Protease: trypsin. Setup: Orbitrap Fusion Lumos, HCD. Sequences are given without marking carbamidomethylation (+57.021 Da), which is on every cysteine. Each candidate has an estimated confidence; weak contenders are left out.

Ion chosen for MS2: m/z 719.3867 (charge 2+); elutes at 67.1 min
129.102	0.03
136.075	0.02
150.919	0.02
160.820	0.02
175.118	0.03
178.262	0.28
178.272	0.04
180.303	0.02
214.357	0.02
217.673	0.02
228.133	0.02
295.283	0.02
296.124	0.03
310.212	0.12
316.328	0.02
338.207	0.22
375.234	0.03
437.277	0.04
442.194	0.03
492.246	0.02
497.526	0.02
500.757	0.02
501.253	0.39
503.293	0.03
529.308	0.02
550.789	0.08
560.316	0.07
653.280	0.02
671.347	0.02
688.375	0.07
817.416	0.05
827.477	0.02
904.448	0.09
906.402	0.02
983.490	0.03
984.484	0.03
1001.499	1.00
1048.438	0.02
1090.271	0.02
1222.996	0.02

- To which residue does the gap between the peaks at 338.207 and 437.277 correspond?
  A difference of 99.070 is observed; it matches valine (V), residue mass 99.068.

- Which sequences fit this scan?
  - [-17.0265]-QLIVPSEQGGALSR (confidence 99%)

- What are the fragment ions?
  175.118  y1
310.212  a3
338.207  b3
375.234  y3
437.277  b4
442.194  internal-PSEQ
492.246  y10-H2O^2+
501.253  y10^2+
503.293  y5
550.789  y11^2+
560.316  y6
671.347  y7-NH3
688.375  y7
817.416  y8
904.448  y9
983.490  y10-H2O
984.484  y10-NH3
1001.499  y10

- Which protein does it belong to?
  AP-3 complex subunit beta (AP3B2, A0A2I3LMT2, Papio anubis), residues 626 to 639.

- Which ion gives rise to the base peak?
  That peak, m/z 1001.499, is y10: the last 10 residues (PSEQGGALSR), charge 1+.

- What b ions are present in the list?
  b3 and b4.